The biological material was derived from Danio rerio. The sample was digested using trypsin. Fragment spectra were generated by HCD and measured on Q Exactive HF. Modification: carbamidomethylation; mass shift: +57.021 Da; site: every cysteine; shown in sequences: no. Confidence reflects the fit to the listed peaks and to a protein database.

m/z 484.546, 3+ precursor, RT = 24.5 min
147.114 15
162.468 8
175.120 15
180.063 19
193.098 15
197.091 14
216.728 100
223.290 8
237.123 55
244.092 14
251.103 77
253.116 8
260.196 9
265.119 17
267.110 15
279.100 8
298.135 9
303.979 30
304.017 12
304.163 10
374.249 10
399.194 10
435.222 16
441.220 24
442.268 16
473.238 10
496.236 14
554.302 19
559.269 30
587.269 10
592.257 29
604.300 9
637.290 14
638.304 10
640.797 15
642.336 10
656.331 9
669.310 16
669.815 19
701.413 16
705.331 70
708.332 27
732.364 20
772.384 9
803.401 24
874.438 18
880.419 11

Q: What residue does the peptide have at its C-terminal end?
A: Arginine, R.

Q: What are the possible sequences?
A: DYTQM[Oxidation]NELHER (99%)

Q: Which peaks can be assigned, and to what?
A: 175.120 (y1), 251.103 (a2), 279.100 (b2), 304.163 (y2), 399.194 (y6 2+), 441.220 (y3), 554.302 (y4), 587.269 (y9 2+)

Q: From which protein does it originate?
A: Glutathione peroxidase (gpx1b, A0A8M1N295), residues 45 to 55.

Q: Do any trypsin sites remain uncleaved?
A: It has none.

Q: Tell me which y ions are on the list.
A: y1, y2, y3, y4, y6 and y9.

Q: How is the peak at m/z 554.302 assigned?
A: m/z 554.302 corresponds to y4, i.e. the last 4 residues (LHER), charge 1+.